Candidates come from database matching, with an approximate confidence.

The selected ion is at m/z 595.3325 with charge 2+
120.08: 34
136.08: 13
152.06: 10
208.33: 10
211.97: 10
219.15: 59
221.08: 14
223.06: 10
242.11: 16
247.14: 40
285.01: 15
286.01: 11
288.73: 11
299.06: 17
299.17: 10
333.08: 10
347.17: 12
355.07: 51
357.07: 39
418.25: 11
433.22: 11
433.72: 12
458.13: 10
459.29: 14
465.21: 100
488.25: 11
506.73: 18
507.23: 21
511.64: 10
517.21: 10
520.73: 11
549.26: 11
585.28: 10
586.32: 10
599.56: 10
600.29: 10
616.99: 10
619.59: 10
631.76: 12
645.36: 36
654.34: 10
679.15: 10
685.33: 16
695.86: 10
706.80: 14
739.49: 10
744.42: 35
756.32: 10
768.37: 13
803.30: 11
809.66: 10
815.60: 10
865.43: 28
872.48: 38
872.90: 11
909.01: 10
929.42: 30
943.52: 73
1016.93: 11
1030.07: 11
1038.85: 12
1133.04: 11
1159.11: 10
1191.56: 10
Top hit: VFAGAVADGGVVK
Reliability: 0.90
Alternatives: none found
Modifications: none | Chemical formula: C54H88N14O16 | Theoretical neutral mass: 1188.6503 Da | Matched intensity: 31% | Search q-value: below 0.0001 | From protein: Aminoacyl-transfer RNA synthetases class-II family profile domain-containing protein (CHLRE_09g390986v5, A0A2K3DE58) | Location: 356-368
Labelled peaks:
459.29	y5
645.36	y7
744.42	y8
872.48	y10
943.52	y11
247.14	b2
219.15	a2
586.32	parent-H2O 2+
299.17	internal AGAV
347.17	internal FAGA
120.08	immonium F

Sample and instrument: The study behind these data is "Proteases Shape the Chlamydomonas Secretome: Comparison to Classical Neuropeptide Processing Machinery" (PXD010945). organism=Chlamydomonas reinhardtii. Recorded for this sample: material: soluble secretome of mating gametes; extract: SDS-PAGE gel slice, tryptic digest. Digestion protease: trypsin. Analysis was carried out on Orbitrap Fusion.